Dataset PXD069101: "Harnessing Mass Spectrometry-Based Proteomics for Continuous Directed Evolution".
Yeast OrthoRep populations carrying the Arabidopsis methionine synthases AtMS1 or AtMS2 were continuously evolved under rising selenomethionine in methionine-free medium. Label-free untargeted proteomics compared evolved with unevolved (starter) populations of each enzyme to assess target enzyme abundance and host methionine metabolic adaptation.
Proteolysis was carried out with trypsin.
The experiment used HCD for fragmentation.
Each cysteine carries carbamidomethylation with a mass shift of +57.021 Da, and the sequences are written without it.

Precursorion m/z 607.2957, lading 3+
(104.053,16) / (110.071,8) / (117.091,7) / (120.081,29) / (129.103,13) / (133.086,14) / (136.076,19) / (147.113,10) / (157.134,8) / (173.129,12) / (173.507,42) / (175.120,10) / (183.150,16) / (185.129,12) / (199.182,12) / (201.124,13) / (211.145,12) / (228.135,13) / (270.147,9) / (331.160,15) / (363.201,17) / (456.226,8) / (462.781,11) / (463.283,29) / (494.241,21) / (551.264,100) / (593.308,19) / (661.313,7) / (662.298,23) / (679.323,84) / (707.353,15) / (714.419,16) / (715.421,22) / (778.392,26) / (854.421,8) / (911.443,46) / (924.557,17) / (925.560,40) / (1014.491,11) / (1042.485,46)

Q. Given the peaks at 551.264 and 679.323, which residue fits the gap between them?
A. Difference 128.059, in line with glutamine (Q) (residue mass 128.059).

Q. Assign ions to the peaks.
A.
* 175.120 = y1 +R
* 363.201 = y3 +ST
* 551.264 = y5 +GM
* 679.323 = y6 +Q
* 778.392 = y7 +V
* 494.241 = b4
* 593.308 = b5 +V
* 707.353 = b6 +N
* 854.421 = b7 +F
* 911.443 = b8 +G
* 456.226 = b8++
* 1042.485 = b9 +M
* 661.313 = y6-H2O
* 662.298 = y6-NH3
* 331.160 = y6-H2O++
* 201.124 = a2
* 1014.491 = a9
* 228.135 = internal-VQ
* 104.053 = immonium M
* 110.071 = immonium H
* 120.081 = immonium F

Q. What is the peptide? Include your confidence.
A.
* DLQHVNFGMVQGMSTR, secure

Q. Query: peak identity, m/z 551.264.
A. m/z 551.264: y5, the last 5 residues (GMSTR), charge 1+.

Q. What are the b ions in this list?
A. b4, b5, b6, b7, b8 and b9.

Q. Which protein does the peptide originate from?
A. Arginine--tRNA ligase, cytoplasmic (YDR341C, Q05506), residues 396 to 411.

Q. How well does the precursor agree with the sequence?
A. theoretical_mz=607.2908; error=+8.1 ppm.